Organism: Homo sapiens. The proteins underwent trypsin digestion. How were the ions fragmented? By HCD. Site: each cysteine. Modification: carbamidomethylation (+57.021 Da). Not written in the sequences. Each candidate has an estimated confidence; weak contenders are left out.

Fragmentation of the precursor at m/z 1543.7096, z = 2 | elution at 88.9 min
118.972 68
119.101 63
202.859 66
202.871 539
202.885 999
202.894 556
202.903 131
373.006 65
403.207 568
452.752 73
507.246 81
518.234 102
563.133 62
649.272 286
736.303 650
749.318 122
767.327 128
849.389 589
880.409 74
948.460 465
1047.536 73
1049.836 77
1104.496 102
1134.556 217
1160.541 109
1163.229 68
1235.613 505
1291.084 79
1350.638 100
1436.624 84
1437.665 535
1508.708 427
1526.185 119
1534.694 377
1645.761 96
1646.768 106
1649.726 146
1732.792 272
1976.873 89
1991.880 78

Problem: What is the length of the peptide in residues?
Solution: Residue count: 27.

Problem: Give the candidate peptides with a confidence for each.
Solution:
- TLYEMELSQMQSHASDTSVVLSMDNNR	99%

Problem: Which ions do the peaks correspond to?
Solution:
403.207: y(3) +NNR
518.234: y(4) +D
649.272: y(5) +M
736.303: y(6) +S
849.389: y(7) +L
948.460: y(8) +V
1047.536: y(9) +V
1134.556: y(10) +S
1235.613: y(11) +T
1350.638: y(12) +D
1437.665: y(13) +S
1508.708: y(14) +A
1645.761: y(15) +H
1732.792: y(16) +S
1991.880: y(18) +MQ
1160.541: y(21)^2+ +LSQ
1436.624: y(25)^2+
507.246: b(4)
767.327: b(6) +ME
880.409: b(7) +L
1649.726: b(14)
749.318: b(6)-H2O
1534.694: p-H2O^2+
1646.768: y(15) 13C

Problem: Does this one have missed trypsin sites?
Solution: No missed sites.

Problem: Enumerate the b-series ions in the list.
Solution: b4, b6, b7 and b14.

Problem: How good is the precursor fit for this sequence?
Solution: Calculation gives m/z 1543.6968, hence an error of +8.3 ppm.

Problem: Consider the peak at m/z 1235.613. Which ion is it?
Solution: You are looking at y(11) at m/z 1235.613, which corresponds to the last 11 residues (TSVVLSMDNNR), charge 1+.